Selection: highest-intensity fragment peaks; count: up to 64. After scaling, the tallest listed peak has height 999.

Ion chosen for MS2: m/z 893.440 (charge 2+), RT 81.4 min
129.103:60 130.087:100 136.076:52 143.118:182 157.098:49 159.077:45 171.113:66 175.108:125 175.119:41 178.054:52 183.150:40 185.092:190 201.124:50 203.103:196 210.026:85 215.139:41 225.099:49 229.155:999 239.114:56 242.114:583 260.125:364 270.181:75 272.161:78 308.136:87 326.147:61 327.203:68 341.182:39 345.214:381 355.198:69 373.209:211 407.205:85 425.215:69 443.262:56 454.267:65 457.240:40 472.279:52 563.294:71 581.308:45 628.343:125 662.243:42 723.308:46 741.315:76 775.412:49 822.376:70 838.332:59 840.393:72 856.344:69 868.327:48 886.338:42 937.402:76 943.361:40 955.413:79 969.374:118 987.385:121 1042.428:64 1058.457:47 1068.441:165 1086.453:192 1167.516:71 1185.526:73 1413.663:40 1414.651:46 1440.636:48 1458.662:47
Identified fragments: int(GV-CO) 129.103; int(GI-CO) 143.118; int(GV) 157.098; int(TG) 159.077; int(GI) 171.113; a2 175.108; b2-H2O 185.092; int(TV) 201.124; b2 203.103; int(SH) 225.099; y2 229.155; int(HT) 239.114; b3-H2O 242.114; b3 260.125; int(GIV) 270.181; int(TGI) 272.161; int(SHT-H2O) 308.136; int(SHT) 326.147; a4 345.214; b4-H2O 355.198; b4 373.209; int(VSHT) 425.215; b5-H2O 454.267; b5 472.279; y14 1413.663; b15-H2O 1440.636; b15 1458.662
Interpretation: TTGIVMDSGDGVSHTVPI
Estimated confidence: fairly high, 90%
Could also be: none
PTMs: none
Elemental formula: C75H124N20O28S
Bonds covered: 6 of 17
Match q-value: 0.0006
Neutral mass: 1784.865 Da
Termini: one end was not made by the enzyme
Order not fixed by the main ion series: M6-T15, P17-I18

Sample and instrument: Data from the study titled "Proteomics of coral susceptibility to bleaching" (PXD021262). Recorded for this sample: organism: Montipora capitata; material: coral tissue and skeletal matrix. The digest was prepared with trypsin. Fragmentation by HCD; spectra measured on Q Exactive.